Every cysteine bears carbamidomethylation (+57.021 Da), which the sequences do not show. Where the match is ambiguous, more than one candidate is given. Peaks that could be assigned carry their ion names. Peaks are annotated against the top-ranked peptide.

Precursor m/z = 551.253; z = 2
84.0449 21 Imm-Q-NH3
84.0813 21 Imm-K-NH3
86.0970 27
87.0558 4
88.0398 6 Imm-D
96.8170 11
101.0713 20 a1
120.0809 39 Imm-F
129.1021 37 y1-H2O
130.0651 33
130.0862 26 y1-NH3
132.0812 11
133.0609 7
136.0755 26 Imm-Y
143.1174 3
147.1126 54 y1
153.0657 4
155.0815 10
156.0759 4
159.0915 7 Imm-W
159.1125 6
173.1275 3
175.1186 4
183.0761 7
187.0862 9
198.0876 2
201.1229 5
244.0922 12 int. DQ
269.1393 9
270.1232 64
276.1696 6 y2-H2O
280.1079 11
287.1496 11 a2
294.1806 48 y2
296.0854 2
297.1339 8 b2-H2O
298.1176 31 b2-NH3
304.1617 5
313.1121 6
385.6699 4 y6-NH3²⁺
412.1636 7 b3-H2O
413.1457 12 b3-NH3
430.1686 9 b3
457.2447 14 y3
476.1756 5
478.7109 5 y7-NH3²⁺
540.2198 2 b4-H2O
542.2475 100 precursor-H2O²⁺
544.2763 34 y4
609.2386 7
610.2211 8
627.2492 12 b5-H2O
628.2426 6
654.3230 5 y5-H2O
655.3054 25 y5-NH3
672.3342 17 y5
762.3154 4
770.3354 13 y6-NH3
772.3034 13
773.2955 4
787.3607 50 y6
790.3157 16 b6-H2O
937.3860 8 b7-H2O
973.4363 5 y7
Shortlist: {"QWDQSYFK": "confident"}
Theoretical neutral mass: 1100.4927 Da
Matched intensity: 71%
Cleavages seen: 7 of 7
Neutral mass: 1100.491 Da
Termini: one end was not made by the enzyme
Order taken from the database: none

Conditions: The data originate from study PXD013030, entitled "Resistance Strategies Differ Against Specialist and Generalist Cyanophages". Conditions of this sample: organism: Synechococcus; treatment: cyanophage infection. Digestion of the proteins employed trypsin. Fragmentation: HCD; instrument: Q Exactive.